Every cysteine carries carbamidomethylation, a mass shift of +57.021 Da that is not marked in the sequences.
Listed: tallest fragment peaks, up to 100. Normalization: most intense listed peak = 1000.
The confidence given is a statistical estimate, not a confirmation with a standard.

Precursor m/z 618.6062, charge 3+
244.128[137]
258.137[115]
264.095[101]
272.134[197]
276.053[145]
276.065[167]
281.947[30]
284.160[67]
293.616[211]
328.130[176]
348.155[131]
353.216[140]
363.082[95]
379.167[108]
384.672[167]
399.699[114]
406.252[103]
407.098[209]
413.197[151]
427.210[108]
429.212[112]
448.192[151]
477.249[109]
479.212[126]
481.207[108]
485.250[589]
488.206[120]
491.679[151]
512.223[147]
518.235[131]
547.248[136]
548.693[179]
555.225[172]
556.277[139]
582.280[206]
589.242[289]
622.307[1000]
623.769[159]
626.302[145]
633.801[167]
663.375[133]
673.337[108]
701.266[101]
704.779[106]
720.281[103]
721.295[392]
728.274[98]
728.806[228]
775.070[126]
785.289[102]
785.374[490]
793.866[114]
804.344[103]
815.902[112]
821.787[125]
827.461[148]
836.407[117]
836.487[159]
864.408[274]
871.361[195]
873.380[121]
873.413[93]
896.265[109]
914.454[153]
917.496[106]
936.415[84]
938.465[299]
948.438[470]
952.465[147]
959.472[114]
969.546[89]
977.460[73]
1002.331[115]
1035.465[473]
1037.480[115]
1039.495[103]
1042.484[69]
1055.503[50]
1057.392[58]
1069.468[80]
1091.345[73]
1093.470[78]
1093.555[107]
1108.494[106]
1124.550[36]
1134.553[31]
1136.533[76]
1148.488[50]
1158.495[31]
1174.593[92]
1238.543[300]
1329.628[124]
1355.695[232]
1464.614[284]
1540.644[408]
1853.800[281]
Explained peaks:
485.25: y3 +FYR
622.31: y4 +H
785.37: y5 +Y
948.44: y6 +Y
1035.47: y7 +S
518.24: y7²⁺
1134.55: y8 +V
1540.64: y11 +DCM
429.21: b4
589.24: b5 +C
720.28: b6 +M
384.67: y5-NH3²⁺
Assignment: NAKDCMVSYYHFYR [firm]
Formula: C83H116N22O23S2 | Monoisotopic mass: 1852.8025 Da | Explained intensity: 27% | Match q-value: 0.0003 | From protein: Sulfotransferase 1C2 (Sult1c2, Q9D939) | Residues: 132-145 | Organism: Mus musculus | Stretches of unproven order: N1-K3, F12-R14

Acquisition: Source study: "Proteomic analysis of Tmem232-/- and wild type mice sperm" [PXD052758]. The sample derives from Mus musculus. The study asks how loss of the transmembrane protein TMEM232 causes immotile, malformed sperm and male infertility in mice. Sperm from caudal epididymides of three Tmem232 knockout and three wild-type adult mice were compared by TMT-labelled quantitative proteomics. Experimental condition: material: sperm from caudal epididymis; time: 8 weeks old; multiplexed genotypes: Tmem232 knockout and wild type. Proteolytic enzyme: trypsin. The mass spectrometer was timsTOF Pro. Charge deconvolution was applied to those fragments whose charge was readable.